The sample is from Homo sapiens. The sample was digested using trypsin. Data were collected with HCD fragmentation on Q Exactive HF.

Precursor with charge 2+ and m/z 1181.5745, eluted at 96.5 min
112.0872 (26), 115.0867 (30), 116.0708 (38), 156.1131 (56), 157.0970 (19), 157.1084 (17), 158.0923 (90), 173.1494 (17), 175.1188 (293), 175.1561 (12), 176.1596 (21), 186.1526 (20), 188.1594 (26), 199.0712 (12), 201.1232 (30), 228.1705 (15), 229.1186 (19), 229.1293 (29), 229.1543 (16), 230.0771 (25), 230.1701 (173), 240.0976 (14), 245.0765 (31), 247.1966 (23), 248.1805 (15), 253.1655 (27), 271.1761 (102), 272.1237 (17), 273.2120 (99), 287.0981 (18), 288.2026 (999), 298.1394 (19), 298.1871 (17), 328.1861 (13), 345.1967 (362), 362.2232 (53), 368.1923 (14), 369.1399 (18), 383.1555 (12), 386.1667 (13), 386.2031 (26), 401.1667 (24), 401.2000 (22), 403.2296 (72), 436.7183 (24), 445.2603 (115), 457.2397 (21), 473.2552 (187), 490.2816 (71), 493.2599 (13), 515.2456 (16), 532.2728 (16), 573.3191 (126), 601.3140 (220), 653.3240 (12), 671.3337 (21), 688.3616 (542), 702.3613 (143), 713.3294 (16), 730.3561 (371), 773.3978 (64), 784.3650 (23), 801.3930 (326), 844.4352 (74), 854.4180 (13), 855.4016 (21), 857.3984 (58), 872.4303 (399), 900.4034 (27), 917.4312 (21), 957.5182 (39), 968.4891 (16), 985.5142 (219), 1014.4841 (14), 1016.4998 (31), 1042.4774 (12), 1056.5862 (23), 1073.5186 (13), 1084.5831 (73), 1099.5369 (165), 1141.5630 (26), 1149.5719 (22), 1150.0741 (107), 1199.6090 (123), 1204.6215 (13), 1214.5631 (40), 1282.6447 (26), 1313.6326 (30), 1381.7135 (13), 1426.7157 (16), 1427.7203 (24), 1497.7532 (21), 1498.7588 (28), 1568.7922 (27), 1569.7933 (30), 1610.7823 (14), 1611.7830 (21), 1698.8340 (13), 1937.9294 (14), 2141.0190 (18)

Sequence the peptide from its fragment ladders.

In neutral form, the 2+ precursor at m/z 1181.5745 has a mass of 2361.134 Da.

y-ion series, C-terminus onward, starting at 19.018 (water plus a proton):
y1 175.1188: +156.1010 = R
y2 288.2026: +113.0838 = L/I
y3 403.2296: +115.0270 = D
y4 532.2728: +129.0432 = E
y? 688.3616: +156.0888 = a gap, perhaps R, or G + V
y? 917.4312: +229.0696 = a gap, perhaps D + N
y? 1016.4998: +99.0686 = V
From the end of the y ladder to the whole peptide (MH+): 1345.64 = an unassigned stretch

We read the b series from the N-terminus, starting from a proton (1.007):
b1 345.1967: +344.1894 = D with the terminal +229.16
b2 473.2552: +128.0585 = Q
b3 601.3140: +128.0588 = Q
b4 730.3561: +129.0421 = E
b5 801.3930: +71.0369 = A
b6 872.4303: +71.0373 = A
b7 985.5142: +113.0839 = L/I
b8 1084.5831: +99.0689 = V
b9 1199.6090: +115.0259 = D

Given the precursor mass, the b ion at 1199.6090 and the y ion at 1016.4998 break bonds that are 147.04 apart: M(+15.99)

The steps fix [TMT6plex]-DQQEAALVDM[Oxidation]V[gap 229.0696][gap 156.0888]EDLR, where a mass stands for residues that they leave open. L = Leu or Ile.

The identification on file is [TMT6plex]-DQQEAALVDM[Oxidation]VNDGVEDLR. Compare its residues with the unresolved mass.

- ND: calculated 229.070, observed 229.0696
- GV: calculated 156.090, observed 156.0888
Peptide mass: 2361.132 Da (calculated).

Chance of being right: 99%
Identified fragments:
ion	m/z
y1	175.1188
y2	288.2026
y3	403.2296
y4	532.2728
y6	688.3616
y8	917.4312
y9	1016.4998
b1	345.1967
b2	473.2552
b3	601.3140
b4	730.3561
b5	801.3930
b6	872.4303
b7	985.5142
b8	1084.5831
b9	1199.6090
y1-H2O	157.1084
y1-NH3	158.0923
y2-NH3	271.1761
y3-NH3	386.2031
y4-NH3	515.2456
y6-NH3	671.3337
y8-NH3	900.4034
y10-CH4SO	1099.5369
y11-CH4SO	1214.5631
y12-CH4SO	1313.6326
y13-CH4SO	1426.7157
y14-CH4SO	1497.7532
y15-CH4SO	1568.7922
b4-NH3	713.3294
b5-NH3	784.3650
b6-H2O	854.4180
b6-NH3	855.4016
b7-NH3	968.4891
b10-CH4SO	1282.6447
b11-CH4SO	1381.7135
b13-CH4SO	1610.7823
a2	445.2603
a3	573.3191
a4	702.3613
a5	773.3978
a6	844.4352
a7	957.5182
a8	1056.5862
parent-CH4SO++	1149.5719
int GV	157.0970
int VE-CO	201.1232
int VE	229.1186
int ND	230.0771
int ED	245.0765
int EAA	272.1237
int NDG	287.0981
int LVD	328.1861
int QQE	386.1667
int DGVE	401.1667
immonium R-NH3	112.0872
tag ion	230.1701
y13-CH4SO M+1	1427.7203
y14-CH4SO M+1	1498.7588
y15-CH4SO M+1	1569.7933
b13-CH4SO M+1	1611.7830